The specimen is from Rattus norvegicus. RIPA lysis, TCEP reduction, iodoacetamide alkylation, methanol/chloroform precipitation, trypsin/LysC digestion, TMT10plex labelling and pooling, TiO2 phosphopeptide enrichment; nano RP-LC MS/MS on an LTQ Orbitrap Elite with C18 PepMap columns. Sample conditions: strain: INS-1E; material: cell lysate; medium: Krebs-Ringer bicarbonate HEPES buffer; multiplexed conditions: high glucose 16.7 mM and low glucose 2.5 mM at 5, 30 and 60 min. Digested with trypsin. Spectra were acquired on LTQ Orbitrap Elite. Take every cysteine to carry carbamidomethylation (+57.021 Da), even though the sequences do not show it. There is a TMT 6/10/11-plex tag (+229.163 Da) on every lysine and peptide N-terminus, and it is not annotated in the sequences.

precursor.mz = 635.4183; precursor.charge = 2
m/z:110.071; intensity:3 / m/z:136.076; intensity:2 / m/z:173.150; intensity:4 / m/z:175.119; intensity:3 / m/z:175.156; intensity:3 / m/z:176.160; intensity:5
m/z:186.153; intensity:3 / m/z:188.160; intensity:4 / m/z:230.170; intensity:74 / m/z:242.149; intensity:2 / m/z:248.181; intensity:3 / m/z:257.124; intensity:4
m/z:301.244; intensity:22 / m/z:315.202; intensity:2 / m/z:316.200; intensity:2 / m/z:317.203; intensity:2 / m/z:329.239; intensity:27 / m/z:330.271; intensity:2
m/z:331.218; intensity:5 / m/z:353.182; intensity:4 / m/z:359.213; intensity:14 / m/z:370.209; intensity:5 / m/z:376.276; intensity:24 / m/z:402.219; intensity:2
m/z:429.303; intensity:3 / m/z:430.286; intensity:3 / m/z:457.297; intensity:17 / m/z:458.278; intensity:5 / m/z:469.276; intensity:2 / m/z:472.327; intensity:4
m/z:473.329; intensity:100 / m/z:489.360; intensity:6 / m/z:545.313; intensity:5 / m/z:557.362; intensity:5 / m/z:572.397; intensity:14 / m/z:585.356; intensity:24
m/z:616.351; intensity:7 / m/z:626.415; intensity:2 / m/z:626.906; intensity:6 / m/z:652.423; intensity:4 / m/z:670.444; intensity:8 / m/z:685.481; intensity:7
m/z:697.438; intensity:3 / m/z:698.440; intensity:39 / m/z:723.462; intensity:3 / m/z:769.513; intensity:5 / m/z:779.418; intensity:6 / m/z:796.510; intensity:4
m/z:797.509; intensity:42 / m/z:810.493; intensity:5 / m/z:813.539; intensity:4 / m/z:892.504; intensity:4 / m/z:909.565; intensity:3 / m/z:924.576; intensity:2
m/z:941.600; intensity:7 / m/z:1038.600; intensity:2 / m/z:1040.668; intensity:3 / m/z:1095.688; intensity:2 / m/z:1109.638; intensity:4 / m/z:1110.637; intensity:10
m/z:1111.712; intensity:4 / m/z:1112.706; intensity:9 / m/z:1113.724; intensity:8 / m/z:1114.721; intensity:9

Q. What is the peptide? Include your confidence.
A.
#1 VQQLVPK [high]

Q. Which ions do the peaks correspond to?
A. 376.28 -> y1 +K; 473.33 -> y2 +P; 572.40 -> y3 +V; 685.48 -> y4 +L; 813.54 -> y5 +Q; 941.60 -> y6 +Q; 329.24 -> b1 +V; 457.30 -> b2 +Q; 585.36 -> b3 +Q; 698.44 -> b4 +L; 797.51 -> b5 +V; 796.51 -> y5-17; 924.58 -> y6-17; 301.24 -> a1; 429.30 -> a2; 557.36 -> a3; 670.44 -> a4; 769.51 -> a5; 626.42 -> prec-18^2; 626.91 -> prec-17^2; 242.15 -> internal QL; 257.12 -> internal QQ; 370.21 -> internal QQL; 469.28 -> internal QQLV; 230.17 -> cleaved tag

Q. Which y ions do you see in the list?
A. y1, y2, y3, y4, y5 and y6.

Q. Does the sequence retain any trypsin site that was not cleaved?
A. Count: 0.